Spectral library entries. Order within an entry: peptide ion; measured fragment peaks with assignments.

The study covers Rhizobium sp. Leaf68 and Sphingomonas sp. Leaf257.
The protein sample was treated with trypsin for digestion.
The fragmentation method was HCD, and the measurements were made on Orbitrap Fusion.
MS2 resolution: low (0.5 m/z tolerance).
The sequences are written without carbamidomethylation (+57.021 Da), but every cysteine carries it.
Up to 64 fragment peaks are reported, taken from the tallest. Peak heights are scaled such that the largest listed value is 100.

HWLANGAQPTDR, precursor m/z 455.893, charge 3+
129.08 6
158.06 4 y1-NH3
159.04 3
171.14 3
172.08 6
175.10 32 y1
199.13 8
200.14 5
209.09 3
215.14 3
227.13 5
243.14 3
244.62 16 y4(2+)
254.80 8 b4(2+)
273.11 4 y2-NH3
276.51 5
290.26 10 y2
296.18 10 a2
299.74 15
303.78 10
311.66 6
317.77 13
324.15 17 b2
326.17 4
331.39 6
340.22 13 b6(2+)
342.29 3
350.09 3
353.13 3
372.85 3 y7(2+)
374.13 3 y3-NH3
375.25 3
391.22 13 y3
419.21 8 b3-H2O
428.21 3
437.25 11 b3
463.17 4
470.23 7 y4-H2O
471.24 7
488.25 100 y4
489.27 12 y4 iso1
508.31 14 b4
534.29 6
551.32 9
552.36 10
553.39 3
562.35 7
598.31 5 y5-H2O
599.27 20 y5-NH3
600.20 3 y5-NH3 iso1
616.28 16 y5
617.48 4
622.34 3 b5
626.99 3
634.30 3
651.30 5
661.34 6 b6-H2O
662.38 8
679.39 36 b6
680.32 8 b6 iso1
683.33 5
722.40 5
733.40 5
750.36 8 b7
Certainty: 0.99

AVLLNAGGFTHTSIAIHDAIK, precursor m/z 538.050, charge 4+
120.13 14 Imm-F
129.10 19 y1-H2O
130.14 9
143.11 100 a2
147.10 12 y1
158.03 20
171.09 60 b2
183.16 8
186.06 17
199.15 61 b4(2+)
200.11 11
211.19 8
227.17 24
228.15 21
239.14 14
284.18 25 b3
292.16 8 y5(2+) or b6(2+)
331.25 14 y3
341.21 9
430.34 8 y12-H2O(3+)
437.23 8
446.27 16 y4
447.30 12
500.16 8
523.31 12
547.15 14
559.51 13
560.29 9
565.41 7
567.76 8
573.45 13
579.43 9
583.33 24 y5
594.44 9
603.45 16 y11(2+)
620.01 8
626.45 9 b13-H2O(2+)
645.15 9
646.10 8
654.07 16 y12(2+)
654.97 29
690.50 14
696.40 12 y6 or b8
697.46 11
712.29 15
727.69 8
747.22 19
747.99 8
756.22 17 y14(2+)
767.55 18 y7
768.46 9 y7 iso1
775.59 26
784.72 87 y15(2+)
820.25 50 y16(2+)
821.14 11
825.09 15
868.50 25
877.14 58 y17(2+)
878.12 15
933.72 9 y18(2+)
967.52 14 y9
968.65 9 y9 iso1
1068.68 13 y10
1069.61 9 y10 iso1
Certainty: 0.99

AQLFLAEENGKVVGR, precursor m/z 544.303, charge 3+
120.09 19 Imm-F
129.15 10
143.11 83
144.14 12
166.02 10
171.15 29
172.09 19
173.10 11
175.06 21 y1
183.10 43 b2-NH3
185.14 11
200.10 99 b2
201.04 17
232.17 16 y2
233.17 36
261.14 38
274.17 10
287.12 12 y8(3+) or b5(2+)
313.21 25 b3
314.23 11
331.24 12 y3
332.25 9
365.30 7 y7(2+)
374.27 9
421.00 13
429.59 11
430.32 24 y4
450.14 9
460.30 8 b4
485.46 23 y9-H2O(2+)
494.45 27 y9(2+)
514.84 15
517.36 41
518.31 20
529.94 100 y10(2+)
531.00 9
577.69 7
586.54 92 y11(2+)
615.43 13 y6
630.39 30
631.40 26
659.86 50 y12(2+)
660.46 37
702.61 7
707.77 9
716.67 91 y13(2+)
729.44 24 y7
730.49 8 y7 iso1
745.41 9
746.38 9
772.11 11
802.42 26
803.42 19
858.48 26 y8
859.57 8 y8 iso1
899.47 10
900.52 14
916.51 47
917.49 59
918.50 10
987.60 23 y9
988.51 13 y9 iso1
1058.56 27 y10
1059.53 13 y10 iso1
Certainty: 0.99

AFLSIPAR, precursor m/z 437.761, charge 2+
120.10 75 Imm-F
129.16 7
131.05 10
145.11 4
147.17 9
157.12 5 y1-H2O
158.14 4
159.04 9
169.09 6
173.05 13
175.10 22 y1
183.12 5
185.22 6
186.13 7
187.10 18
191.10 78 a2
199.18 6
201.06 10 b2-H2O
219.07 46 b2
233.22 12
242.25 5
254.17 6
256.14 7
258.03 6
260.10 8
261.12 6
279.21 6
284.11 4
286.21 10
287.22 6
326.18 26 y3-NH3
331.22 10
332.24 6
339.19 6
341.14 5
343.17 41 y3
344.06 5
357.13 11
358.26 5
400.24 11
401.27 8
407.11 4
412.15 5
417.82 9
419.50 5
423.63 7
444.29 8
445.36 5
456.26 22 y4
458.92 5
488.37 5
515.42 12
516.35 8
543.37 100 y5
544.35 7 y5 iso1
553.34 4
601.33 6 a6
616.42 20
617.48 22
638.31 4 y6-H2O
656.46 82 y6
657.54 5 y6 iso1
715.42 5
716.42 6
Certainty: 0.99

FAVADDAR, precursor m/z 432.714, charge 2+
113.09 1
114.11 1
120.15 100
121.08 3
129.12 10
129.99 2
141.04 2
143.15 11
147.09 3
156.93 1
158.01 3
169.06 1
171.09 8
175.14 12 y1
186.12 2
187.15 21
191.06 59 a2
192.08 2
204.06 1
211.00 2
215.07 2
219.11 51 b2
220.13 2
229.09 3 y2-NH3
245.13 3
246.19 73 y2
246.99 2
270.07 2
273.15 4
302.12 4
305.28 1
310.26 2
316.57 1
318.18 3 b3
323.34 3
325.86 7
330.68 1
341.24 3
344.19 2
358.18 1
359.79 3
361.17 23 y3
362.10 1 y3 iso1
373.16 2
381.16 3
401.21 2
402.60 1
424.02 1
459.30 3 y4-NH3
476.24 16 y4
477.14 4 y4 iso1
482.25 2
529.26 1
530.31 2
547.28 55 y5
548.24 4 y5 iso1
553.37 4
590.32 5
646.30 54 y6
647.27 4 y6 iso1
650.40 7
651.36 1
717.38 18 y7
718.35 3 y7 iso1
Certainty: 0.99

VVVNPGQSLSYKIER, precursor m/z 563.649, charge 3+
127.11 3
129.06 3
136.08 3 Imm-Y
169.02 3
171.10 31 a2
172.07 3
175.10 6 y1
186.10 2
197.08 2
198.32 1
199.11 21 b2
200.24 1
212.10 1
214.12 6
221.15 3
253.24 1
255.13 1
258.08 1
283.14 5
298.15 2 b3
304.13 2 y2
313.17 2
370.10 2
397.21 2
417.27 4 y3
426.63 11 y11(3+)
453.19 2
465.09 2
465.91 2
486.34 1
498.15 3
545.37 4 y4
549.41 1
553.58 5
582.37 1
590.96 12 y10(2+)
609.45 1
625.12 1
630.66 9 y11-H2O(2+)
633.06 2
639.50 100 y11(2+)
642.44 3
665.55 1
679.45 2
684.41 1
687.67 7
696.46 16 y12(2+)
701.93 2
703.26 1
708.46 3 y5
709.42 1 y5 iso1
729.06 1
737.25 2
745.95 9 y13(2+)
746.61 2
751.36 2
771.06 2
795.52 11 y6 or y14(2+)
796.59 2
854.38 1
908.55 5 y7
995.55 10 y8
996.62 3 y8 iso1
1180.65 1 y10
Certainty: 0.99